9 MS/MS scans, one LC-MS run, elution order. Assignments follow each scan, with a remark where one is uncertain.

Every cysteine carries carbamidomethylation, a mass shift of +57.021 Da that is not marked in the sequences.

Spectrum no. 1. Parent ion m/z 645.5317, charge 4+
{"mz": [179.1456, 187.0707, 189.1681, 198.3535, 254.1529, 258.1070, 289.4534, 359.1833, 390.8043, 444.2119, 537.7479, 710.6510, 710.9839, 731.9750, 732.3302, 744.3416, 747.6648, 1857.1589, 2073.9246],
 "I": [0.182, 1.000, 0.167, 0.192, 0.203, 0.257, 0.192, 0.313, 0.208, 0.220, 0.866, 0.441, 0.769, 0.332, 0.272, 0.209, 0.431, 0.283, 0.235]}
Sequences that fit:
1. DAAQSEEAGERVM[Oxidation]DNQDQERER [0.60]
Explained peaks:
- 187.0707: b2
- 258.1070: b3
- 359.1833: y5²⁺
- 537.7479: y8²⁺
- 731.9750: y18³⁺

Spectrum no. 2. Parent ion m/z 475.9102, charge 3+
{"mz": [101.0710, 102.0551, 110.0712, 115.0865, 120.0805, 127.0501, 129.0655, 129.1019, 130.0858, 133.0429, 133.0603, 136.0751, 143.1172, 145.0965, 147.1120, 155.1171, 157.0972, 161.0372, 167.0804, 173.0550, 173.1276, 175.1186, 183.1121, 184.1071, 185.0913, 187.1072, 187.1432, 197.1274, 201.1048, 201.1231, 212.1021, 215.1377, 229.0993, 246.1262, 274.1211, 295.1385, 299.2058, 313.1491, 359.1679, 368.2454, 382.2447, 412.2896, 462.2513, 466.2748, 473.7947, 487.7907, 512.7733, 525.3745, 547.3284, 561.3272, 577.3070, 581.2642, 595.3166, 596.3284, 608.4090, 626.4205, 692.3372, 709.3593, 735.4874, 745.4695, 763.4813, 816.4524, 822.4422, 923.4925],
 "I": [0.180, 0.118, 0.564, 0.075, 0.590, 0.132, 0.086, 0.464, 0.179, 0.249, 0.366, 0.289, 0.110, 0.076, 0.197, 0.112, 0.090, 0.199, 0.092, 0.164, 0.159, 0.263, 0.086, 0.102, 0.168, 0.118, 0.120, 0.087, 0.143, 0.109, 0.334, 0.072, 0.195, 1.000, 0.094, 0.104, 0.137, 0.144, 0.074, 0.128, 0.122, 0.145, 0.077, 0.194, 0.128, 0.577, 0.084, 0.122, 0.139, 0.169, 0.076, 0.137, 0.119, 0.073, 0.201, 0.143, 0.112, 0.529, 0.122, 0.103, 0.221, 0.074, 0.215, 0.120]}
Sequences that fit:
1. CIGATTINEYRK [0.99]
Calculated mass: 1424.7082 Da | Taxon: Phaeodactylum tricornutum | Order not shown by the fragments: C1-I2, G3-A4, Y10-R11
Explained peaks:
- 102.0551: immonium E
- 129.1019: y1-H2O
- 130.0858: y1-NH3
- 133.0429: a1
- 136.0751: immonium Y
- 147.1120: y1
- 246.1262: a2
- 274.1211: b2
- 462.2513: y7²⁺
- 466.2748: y3
- 512.7733: y8²⁺
- 577.3070: y4-H2O
- 595.3166: y4
- 692.3372: y5-NH3
- 709.3593: y5
- 822.4422: y6
- 923.4925: y7

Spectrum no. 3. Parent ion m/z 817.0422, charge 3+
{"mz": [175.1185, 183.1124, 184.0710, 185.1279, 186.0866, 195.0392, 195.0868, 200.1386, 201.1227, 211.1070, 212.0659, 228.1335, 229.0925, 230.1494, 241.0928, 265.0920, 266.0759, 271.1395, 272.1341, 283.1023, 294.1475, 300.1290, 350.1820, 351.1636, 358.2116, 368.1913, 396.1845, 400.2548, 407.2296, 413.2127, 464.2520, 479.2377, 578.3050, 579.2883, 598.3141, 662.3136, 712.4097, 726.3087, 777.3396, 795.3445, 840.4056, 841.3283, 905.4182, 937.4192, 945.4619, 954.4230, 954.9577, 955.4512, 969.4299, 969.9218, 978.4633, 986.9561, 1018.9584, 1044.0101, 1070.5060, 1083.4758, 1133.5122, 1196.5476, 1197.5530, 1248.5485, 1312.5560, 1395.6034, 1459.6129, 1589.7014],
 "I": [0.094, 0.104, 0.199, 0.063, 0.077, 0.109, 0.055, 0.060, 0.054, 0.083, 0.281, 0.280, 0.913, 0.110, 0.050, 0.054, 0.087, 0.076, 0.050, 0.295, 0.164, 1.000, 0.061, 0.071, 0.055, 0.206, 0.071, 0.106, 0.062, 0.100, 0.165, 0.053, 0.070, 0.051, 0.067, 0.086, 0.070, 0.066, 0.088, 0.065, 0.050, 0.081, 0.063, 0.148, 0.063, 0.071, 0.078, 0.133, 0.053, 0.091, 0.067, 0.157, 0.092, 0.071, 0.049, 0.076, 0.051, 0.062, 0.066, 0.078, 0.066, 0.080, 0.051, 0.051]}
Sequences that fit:
1. NNAIVGNIGHFDNEIDM[Oxidation]DGLM[Oxidation]K [0.99]
Calculated mass: 2448.1050 Da | Taxon: Phaeodactylum tricornutum | Order not shown by the fragments: G6-H10, D12-N13, M21-K22
Explained peaks:
- 185.1279: int. AI
- 186.0866: int. NA
- 195.0868: int. GH
- 200.1386: int. NI-CO
- 212.0659: b2-NH3
- 228.1335: int. NI
- 229.0925: b2
- 230.1494: y2-CH4SO
- 271.1395: int. VGN
- 272.1341: a3
- 283.1023: b3-NH3
- 294.1475: y2
- 300.1290: b3
- 396.1845: b4-NH3
- 400.2548: y4-CH4SO
- 407.2296: y3
- 413.2127: b4
- 464.2520: y4
- 579.2883: y5
- 662.3136: y6-CH4SO
- 726.3087: y6
- 777.3396: y7-CH4SO
- 841.3283: y7
- 937.4192: y8-NH3
- 954.4230: y8
- 969.4299: y17²⁺
- 986.9561: y18-CH4SO²⁺
- 1018.9584: y18²⁺
- 1083.4758: y9
- 1133.5122: y10-CH4SO
- 1312.5560: y11
- 1395.6034: y12-CH4SO
- 1459.6129: y12

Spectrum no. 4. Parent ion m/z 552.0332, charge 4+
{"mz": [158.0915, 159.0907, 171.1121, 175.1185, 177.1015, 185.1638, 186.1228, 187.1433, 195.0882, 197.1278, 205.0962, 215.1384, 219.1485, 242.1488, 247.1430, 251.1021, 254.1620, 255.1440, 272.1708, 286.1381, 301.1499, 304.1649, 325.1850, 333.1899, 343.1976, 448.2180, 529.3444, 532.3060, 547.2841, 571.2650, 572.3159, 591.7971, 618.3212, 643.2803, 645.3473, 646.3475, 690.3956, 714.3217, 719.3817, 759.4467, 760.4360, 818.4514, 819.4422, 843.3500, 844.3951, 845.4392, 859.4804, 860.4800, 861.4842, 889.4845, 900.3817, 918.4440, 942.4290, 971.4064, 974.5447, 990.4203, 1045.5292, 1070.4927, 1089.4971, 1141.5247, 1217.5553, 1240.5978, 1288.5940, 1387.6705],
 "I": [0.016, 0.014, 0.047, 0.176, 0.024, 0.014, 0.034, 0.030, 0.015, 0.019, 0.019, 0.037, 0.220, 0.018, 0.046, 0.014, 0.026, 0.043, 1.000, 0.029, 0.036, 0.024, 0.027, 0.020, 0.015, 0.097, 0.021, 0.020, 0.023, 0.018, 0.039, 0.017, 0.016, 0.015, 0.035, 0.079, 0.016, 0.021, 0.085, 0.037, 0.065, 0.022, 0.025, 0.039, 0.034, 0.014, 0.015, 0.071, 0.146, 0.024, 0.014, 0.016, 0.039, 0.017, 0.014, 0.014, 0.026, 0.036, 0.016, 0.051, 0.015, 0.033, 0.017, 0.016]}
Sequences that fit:
1. VFGLDYGHAEVQAVFGKDPR [0.90]
Calculated mass: 2204.1015 Da | Taxon: Phaeodactylum tricornutum | Order not shown by the fragments: V1-F2, L4-E10, V11-Q12, G16-D18
Explained peaks:
- 158.0915: y1-NH3
- 171.1121: int. GL
- 175.1185: y1
- 177.1015: int. FG-CO
- 186.1228: int. GK
- 195.0882: int. GH
- 205.0962: int. FG
- 219.1485: a2
- 247.1430: b2
- 254.1620: y2-H2O
- 255.1440: y2-NH3
- 272.1708: y2
- 286.1381: int. GLD
- 301.1499: int. GKD
- 304.1649: b3
- 333.1899: int. FGK
- 448.2180: int. FGKD
- 572.3159: y5
- 719.3817: y6
- 818.4514: y7
- 889.4845: y8
- 1089.4971: b10
- 1387.6705: b13

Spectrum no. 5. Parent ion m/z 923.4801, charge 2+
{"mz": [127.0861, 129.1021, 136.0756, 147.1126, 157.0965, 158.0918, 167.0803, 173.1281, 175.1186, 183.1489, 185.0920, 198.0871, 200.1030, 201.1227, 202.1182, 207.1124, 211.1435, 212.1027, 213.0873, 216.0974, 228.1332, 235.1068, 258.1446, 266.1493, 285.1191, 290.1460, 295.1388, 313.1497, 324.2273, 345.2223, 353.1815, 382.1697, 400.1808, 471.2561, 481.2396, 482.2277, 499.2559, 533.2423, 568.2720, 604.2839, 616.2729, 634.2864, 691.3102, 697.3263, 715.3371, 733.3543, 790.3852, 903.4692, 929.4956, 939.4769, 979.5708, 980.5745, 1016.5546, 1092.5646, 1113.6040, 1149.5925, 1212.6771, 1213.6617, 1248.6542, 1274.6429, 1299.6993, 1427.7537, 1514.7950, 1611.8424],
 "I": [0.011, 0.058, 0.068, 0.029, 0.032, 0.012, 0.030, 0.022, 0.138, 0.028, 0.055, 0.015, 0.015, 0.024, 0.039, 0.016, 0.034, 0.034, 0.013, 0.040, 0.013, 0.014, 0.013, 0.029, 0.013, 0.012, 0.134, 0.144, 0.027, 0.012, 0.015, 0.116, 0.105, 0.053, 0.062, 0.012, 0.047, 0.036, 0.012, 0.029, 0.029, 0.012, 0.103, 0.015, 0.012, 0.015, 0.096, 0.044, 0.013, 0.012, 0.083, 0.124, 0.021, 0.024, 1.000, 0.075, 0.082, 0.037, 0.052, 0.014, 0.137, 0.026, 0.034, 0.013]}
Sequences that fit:
1. FSPSQSVPLIVSAGWDR [0.99]
Calculated mass: 1844.9421 Da | Taxon: Phaeodactylum tricornutum | Order not shown by the fragments: F1-S2, G14-W15
Explained peaks:
- 157.0965: int. SP-CO
- 158.0918: y1-NH3
- 167.0803: int. SP-H2O
- 175.1186: y1
- 183.1489: int. PL-CO
- 185.0920: int. SP
- 198.0871: int. SQ-H2O
- 207.1124: a2
- 211.1435: int. PL
- 216.0974: int. SQ
- 235.1068: b2
- 258.1446: int. VSA
- 290.1460: y2
- 295.1388: int. PSQ-H2O
- 313.1497: int. PSQ
- 324.2273: int. PLI
- 400.1808: int. SPSQ
- 533.2423: y4
- 604.2839: y5
- 616.2729: b6-H2O
- 634.2864: b6
- 691.3102: y6
- 715.3371: b7-H2O
- 733.3543: b7
- 790.3852: y7
- 903.4692: y8
- 1016.5546: y9
- 1113.6040: y10
- 1212.6771: y11
- 1299.6993: y12
- 1427.7537: y13
- 1514.7950: y14
- 1611.8424: y15

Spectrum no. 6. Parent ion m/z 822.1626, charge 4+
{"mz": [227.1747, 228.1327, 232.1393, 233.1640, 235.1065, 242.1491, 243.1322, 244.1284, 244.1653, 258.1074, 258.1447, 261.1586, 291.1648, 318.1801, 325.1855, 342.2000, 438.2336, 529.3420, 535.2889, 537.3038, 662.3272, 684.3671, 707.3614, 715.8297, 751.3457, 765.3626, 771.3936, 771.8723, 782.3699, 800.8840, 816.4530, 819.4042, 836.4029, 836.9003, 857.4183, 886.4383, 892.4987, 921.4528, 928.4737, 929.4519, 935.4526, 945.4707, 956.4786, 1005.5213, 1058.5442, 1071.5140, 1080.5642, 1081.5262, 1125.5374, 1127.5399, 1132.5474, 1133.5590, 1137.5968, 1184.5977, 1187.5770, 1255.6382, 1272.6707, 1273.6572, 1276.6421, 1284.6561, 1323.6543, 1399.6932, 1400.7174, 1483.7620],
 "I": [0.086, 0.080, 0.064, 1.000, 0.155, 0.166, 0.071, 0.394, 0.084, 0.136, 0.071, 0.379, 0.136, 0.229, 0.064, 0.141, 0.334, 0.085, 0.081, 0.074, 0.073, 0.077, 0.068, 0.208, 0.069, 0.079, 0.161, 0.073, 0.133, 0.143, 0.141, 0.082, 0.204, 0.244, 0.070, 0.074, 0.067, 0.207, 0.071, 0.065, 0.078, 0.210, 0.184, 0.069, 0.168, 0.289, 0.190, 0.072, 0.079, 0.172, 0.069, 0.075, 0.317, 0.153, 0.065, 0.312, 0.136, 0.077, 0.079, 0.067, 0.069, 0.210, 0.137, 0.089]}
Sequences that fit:
1. FLGLAPDAHVIDSTVHEEVALDANSFVFGSK [0.90]
Calculated mass: 3284.6354 Da | Taxon: Phaeodactylum tricornutum | Order not shown by the fragments: F1-L2, L4-E17, E18-V19, A23-N24, G29-K31
Explained peaks:
- 233.1640: a2
- 242.1491: int. GLA
- 261.1586: b2
- 291.1648: y3
- 318.1801: b3
- 438.2336: y4
- 537.3038: y5
- 684.3671: y6
- 771.3936: y7
- 956.4786: y9
- 1071.5140: y10
- 1184.5977: y11
- 1255.6382: y12
- 1483.7620: y14

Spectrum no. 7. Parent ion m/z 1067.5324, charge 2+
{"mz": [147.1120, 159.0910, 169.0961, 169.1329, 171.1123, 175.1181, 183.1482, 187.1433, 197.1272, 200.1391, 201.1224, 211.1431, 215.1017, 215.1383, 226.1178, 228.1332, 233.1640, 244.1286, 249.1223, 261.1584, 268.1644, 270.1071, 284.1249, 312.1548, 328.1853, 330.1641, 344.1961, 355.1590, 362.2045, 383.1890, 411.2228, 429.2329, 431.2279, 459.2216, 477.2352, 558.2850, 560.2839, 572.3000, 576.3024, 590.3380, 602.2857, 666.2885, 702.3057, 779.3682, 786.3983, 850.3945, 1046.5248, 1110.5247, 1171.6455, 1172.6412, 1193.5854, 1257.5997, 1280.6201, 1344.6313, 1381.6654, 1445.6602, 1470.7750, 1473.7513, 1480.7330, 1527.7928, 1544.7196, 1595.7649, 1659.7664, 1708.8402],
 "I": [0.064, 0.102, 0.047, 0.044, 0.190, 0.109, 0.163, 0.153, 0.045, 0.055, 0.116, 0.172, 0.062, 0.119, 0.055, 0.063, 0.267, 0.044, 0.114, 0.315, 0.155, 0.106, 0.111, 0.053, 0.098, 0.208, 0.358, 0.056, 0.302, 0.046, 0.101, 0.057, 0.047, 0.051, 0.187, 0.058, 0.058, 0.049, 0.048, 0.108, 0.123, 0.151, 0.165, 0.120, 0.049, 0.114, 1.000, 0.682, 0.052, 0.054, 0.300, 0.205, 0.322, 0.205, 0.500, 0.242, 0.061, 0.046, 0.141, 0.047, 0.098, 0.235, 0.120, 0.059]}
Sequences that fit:
1. IFTIDVTSFPYAITNEM[Oxidation]R [0.99]
Calculated mass: 2133.0452 Da | Taxon: Phaeodactylum tricornutum | Order not shown by the fragments: I1-F2, P10-Y11, T14-M17
Explained peaks:
- 175.1181: y1
- 233.1640: a2
- 261.1584: b2
- 312.1548: int. TID-H2O
- 328.1853: int. IDV
- 330.1641: int. TID
- 344.1961: b3-H2O
- 362.2045: b3
- 429.2329: int. TIDV
- 477.2352: int. FTID
- 572.3000: b5-H2O
- 602.2857: y5-CH4SO
- 666.2885: y5
- 779.3682: y6
- 850.3945: y7
- 1046.5248: y9-CH4SO
- 1110.5247: y9
- 1193.5854: y10-CH4SO
- 1257.5997: y10
- 1280.6201: y11-CH4SO
- 1344.6313: y11
- 1381.6654: y12-CH4SO
- 1445.6602: y12
- 1480.7330: y13-CH4SO
- 1544.7196: y13
- 1595.7649: y14-CH4SO
- 1659.7664: y14
- 1708.8402: y15-CH4SO

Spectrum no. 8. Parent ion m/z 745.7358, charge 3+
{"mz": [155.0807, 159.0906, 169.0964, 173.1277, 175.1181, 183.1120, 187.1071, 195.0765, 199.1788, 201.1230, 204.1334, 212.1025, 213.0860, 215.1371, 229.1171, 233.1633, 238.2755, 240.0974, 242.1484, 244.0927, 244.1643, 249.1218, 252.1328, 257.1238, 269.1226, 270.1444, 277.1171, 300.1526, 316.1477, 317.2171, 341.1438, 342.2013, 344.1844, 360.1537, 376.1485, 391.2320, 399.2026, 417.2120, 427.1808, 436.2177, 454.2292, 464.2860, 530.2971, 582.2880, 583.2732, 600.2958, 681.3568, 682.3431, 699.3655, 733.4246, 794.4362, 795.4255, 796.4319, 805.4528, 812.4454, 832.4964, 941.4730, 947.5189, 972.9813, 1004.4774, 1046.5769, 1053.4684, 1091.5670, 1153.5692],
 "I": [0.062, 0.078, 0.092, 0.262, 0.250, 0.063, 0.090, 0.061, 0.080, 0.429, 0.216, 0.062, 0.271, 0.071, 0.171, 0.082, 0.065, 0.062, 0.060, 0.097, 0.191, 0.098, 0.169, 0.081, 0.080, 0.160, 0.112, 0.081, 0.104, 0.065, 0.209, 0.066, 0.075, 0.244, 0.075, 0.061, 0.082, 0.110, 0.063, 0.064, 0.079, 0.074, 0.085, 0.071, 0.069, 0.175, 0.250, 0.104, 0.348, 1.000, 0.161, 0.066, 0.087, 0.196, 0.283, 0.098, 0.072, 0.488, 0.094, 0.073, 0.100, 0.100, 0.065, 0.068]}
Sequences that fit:
1. QQTLEVLFETVDVPATFLGK [0.99]
Calculated mass: 2234.1835 Da | Taxon: Phaeodactylum tricornutum | Order not shown by the fragments: T3-E5, F8-T10, P14-T16, G19-K20
Explained peaks:
- 169.0964: int. PA
- 173.1277: int. TV-CO
- 183.1120: int. TV-H2O
- 187.1071: y2-NH3
- 201.1230: int. TV
- 204.1334: y2
- 215.1371: int. TL
- 229.1171: int. EV
- 240.0974: b2-NH3
- 249.1218: int. TF
- 252.1328: int. PAT-H2O
- 257.1238: b2
- 270.1444: int. PAT
- 277.1171: int. FE
- 316.1477: int. TVD
- 317.2171: y3
- 341.1438: b3-NH3
- 342.2013: int. LEV
- 417.2120: int. PATF
- 454.2292: b4-NH3
- 464.2860: y4
- 530.2971: int. PATFL
- 582.2880: b5-H2O
- 583.2732: b5-NH3
- 600.2958: b5
- 681.3568: b6-H2O
- 682.3431: b6-NH3
- 699.3655: b6
- 733.4246: y7
- 794.4362: b7-H2O
- 795.4255: b7-NH3
- 812.4454: b7
- 832.4964: y8
- 947.5189: y9
- 1046.5769: y10

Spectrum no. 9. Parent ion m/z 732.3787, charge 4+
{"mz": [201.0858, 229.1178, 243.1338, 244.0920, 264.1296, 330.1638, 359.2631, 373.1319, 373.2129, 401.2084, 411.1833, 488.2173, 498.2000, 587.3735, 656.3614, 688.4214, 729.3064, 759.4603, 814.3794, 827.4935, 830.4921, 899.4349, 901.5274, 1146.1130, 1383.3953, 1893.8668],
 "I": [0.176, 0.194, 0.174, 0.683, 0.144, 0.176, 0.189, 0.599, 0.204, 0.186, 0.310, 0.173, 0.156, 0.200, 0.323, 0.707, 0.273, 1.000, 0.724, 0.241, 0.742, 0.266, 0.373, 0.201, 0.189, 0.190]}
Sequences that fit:
1. NEEADAVAAAEEVAKEVVEAAAATEVIVK [0.90]
Calculated mass: 2925.4819 Da | Taxon: Phaeodactylum tricornutum | Order not shown by the fragments: N1-E2, A4-V7, A8-E16, V17-A20, E25-V26, I27-K29
Explained peaks:
- 201.0858: int. EA
- 229.1178: int. EV
- 244.0920: b2
- 330.1638: int. TEV
- 359.2631: y3
- 373.1319: b3
- 587.3735: y5
- 688.4214: y6
- 729.3064: b7
- 759.4603: y7
- 814.3794: b16²⁺
- 830.4921: y8
- 901.5274: y9

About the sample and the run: The sample was prepared from Phaeodactylum tricornutum. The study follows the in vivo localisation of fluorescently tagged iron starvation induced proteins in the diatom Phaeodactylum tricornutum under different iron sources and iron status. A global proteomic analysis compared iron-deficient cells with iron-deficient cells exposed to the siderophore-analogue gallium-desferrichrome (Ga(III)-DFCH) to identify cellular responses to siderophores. Sample details: material: cells. The digesting enzyme was trypsin. Data were collected on Q Exactive Plus.